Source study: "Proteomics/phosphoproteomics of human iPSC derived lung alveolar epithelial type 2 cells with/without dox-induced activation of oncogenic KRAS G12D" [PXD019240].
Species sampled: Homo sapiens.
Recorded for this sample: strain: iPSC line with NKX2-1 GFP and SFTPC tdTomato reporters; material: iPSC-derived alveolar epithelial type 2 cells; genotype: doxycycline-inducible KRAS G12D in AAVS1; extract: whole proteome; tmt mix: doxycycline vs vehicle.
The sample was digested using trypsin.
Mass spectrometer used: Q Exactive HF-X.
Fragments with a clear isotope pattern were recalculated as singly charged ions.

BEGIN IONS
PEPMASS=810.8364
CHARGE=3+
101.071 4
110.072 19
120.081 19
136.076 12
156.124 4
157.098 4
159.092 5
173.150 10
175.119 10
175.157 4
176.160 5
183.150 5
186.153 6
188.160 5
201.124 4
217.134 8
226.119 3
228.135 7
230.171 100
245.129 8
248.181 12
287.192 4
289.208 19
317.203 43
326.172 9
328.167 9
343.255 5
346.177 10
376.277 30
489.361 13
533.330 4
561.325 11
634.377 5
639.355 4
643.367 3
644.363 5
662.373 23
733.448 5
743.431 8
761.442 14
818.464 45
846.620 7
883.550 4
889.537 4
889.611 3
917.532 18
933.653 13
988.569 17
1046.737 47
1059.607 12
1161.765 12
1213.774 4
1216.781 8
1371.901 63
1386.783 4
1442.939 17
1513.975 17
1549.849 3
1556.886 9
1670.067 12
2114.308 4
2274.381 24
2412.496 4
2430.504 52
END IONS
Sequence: [TMT6plex]-SPFTVGVAAPLDLSK[TMT6plex]IK[TMT6plex] (very high)
Molecular formula: C105[13C]12H195N22[15N]3O29; Share of listed intensity explained: 80%; Backbone bonds with an ion: 14 of 16; Source protein: Filamin-B (FLNB, O75369); Location: 932-948; Precursor neutral mass: 2429.487 Da; Order not shown by the fragments: P2-F3, P10-L11
Assigned peaks:
imm. F: 120.081
internal-VG: 157.098
internal-TV: 201.124
internal-PF-CO: 217.134
internal-GVA: 228.135
tag ion: 230.171
internal-PF: 245.129
a1: 289.208
b1: 317.203
internal-PLD: 326.172
internal-PFT-H2O: 328.167
internal-PFT: 346.177
y1: 376.277
y2: 489.361
a3: 533.330
b3: 561.325
a4: 634.377
b4-H2O: 644.363
b4: 662.373
a5: 733.448
b5-H2O: 743.431
b5: 761.442
b6: 818.464
y3: 846.620
internal-PLDLSK[TMT6plex]: 883.550
a7: 889.537
b7: 917.532
y4: 933.653
b8: 988.569
y5: 1046.737
b9: 1059.607
y6: 1161.765
y8: 1371.901
y9: 1442.939
y10: 1513.975
y12: 1670.067
y16: 2114.308
parent: 2430.504